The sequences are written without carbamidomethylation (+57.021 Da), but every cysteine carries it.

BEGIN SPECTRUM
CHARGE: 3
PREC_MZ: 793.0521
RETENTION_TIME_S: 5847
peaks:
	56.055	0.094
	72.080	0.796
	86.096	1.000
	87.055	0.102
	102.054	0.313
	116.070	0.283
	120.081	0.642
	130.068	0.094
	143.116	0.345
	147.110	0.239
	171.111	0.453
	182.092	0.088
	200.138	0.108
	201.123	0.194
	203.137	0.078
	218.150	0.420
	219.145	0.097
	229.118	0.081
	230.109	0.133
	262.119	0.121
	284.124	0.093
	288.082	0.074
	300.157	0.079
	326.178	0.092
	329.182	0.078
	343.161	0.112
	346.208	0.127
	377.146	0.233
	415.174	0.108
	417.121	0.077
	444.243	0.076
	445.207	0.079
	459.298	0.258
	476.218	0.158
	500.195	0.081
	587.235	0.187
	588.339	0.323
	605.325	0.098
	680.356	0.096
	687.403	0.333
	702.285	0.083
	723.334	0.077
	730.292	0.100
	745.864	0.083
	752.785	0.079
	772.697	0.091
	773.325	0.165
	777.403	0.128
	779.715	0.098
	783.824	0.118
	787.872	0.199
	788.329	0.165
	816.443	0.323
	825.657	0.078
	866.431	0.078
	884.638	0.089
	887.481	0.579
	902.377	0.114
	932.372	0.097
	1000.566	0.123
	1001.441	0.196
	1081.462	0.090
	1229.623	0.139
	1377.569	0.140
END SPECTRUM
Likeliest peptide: GIEDGDSVEVFNDLAEVELQAK
Probability: 99%
Mods: none; Monoisotopic mass: 2376.1333 Da; Mass error: +0.5 ppm; Organism: Haloferax mediterranei; Precursor neutral mass: 2376.134 Da; Residues whose order the peaks leave open: G1-I2, D4-D6, S7-V8, N12-D13
Annotation: 72.08 = imm(V), 86.10 = imm(L/I), 87.06 = imm(N), 102.05 = imm(E), 120.08 = imm(F), 143.12 = a2, 147.11 = y1, 171.11 = b2, 200.14 = y2-H2O, 201.12 = y2-NH3, 218.15 = y2, 229.12 = int. VE, 262.12 = int. FN, 288.08 = int. DGD, 300.16 = b3, 329.18 = y3-NH3, 343.16 = int. NDL, 346.21 = y3, 377.15 = int. FND, 417.12 = int. EDGD, 444.24 = y8(2+), 459.30 = y4, 587.24 = b6, 588.34 = y5, 680.36 = y12-NH3(2+), 687.40 = y6, 773.33 = b8, 816.44 = y7, 887.48 = y8, 902.38 = b9, 1000.57 = y9, 1001.44 = b10, 1229.62 = y11, 1377.57 = b13

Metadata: Sample origin: Haloferax mediterranei ATCC 33500. The sample: strain: R-4 (ATCC 33500); material: membrane fraction (detergent micelles); genotype: wild type; treatment: anaerobic with 50 mM nitrate (denitrifying); time: 6 days anaerobic incubation; medium: 20% salt water with 0.5% yeast extract; extract: Triton X-100 solubilised membrane proteins; method: reversed-phase peptide LC, positive ESI QTOF, Auto MS/MS. Proteins were digested with trypsin. Fragmentation used: CID.